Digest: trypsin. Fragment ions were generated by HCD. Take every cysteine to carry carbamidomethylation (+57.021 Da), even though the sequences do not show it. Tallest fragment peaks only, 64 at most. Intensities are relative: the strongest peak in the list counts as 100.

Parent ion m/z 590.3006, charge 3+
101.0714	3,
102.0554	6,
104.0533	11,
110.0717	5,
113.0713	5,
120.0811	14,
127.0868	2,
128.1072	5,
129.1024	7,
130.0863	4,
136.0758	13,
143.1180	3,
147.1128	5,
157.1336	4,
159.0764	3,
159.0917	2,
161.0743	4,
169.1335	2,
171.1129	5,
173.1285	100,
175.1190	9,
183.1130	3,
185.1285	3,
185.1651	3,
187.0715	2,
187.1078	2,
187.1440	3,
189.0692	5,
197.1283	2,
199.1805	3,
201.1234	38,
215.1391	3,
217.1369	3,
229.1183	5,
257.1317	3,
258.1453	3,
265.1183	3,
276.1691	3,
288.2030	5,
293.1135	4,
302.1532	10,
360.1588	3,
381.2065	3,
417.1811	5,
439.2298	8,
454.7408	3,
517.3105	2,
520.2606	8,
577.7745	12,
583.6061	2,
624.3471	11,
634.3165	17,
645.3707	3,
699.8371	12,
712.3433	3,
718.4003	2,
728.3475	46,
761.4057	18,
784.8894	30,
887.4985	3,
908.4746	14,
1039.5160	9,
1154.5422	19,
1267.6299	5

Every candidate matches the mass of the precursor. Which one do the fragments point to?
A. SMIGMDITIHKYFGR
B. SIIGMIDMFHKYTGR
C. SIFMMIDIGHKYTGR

Which one? B, SIIGMIDMFHKYTGR. b and y ions matched in the spectrum: 1 for A, 16 for B and 6 for C.

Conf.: high, 99%
Peak labels:
104.0533: immonium M
110.0717: immonium H
120.0811: immonium F
136.0758: immonium Y
143.1180: internal IG-CO
159.0764: internal TG
161.0743: internal GM-CO
171.1129: internal IG
173.1285: a2
175.1190: y1
183.1130: b2-H2O
189.0692: internal GM
201.1234: b2
229.1183: internal ID
265.1183: internal YT
302.1532: internal IGM
360.1588: internal MID
381.2065: y6²⁺
417.1811: internal GMID
454.7408: y7²⁺
520.2606: y8²⁺
577.7745: y9²⁺
624.3471: y5
634.3165: y10²⁺
699.8371: y11²⁺
728.3475: y12²⁺
761.4057: y6
784.8894: y13²⁺
908.4746: y7
1039.5160: y8
1154.5422: y9
1267.6299: y10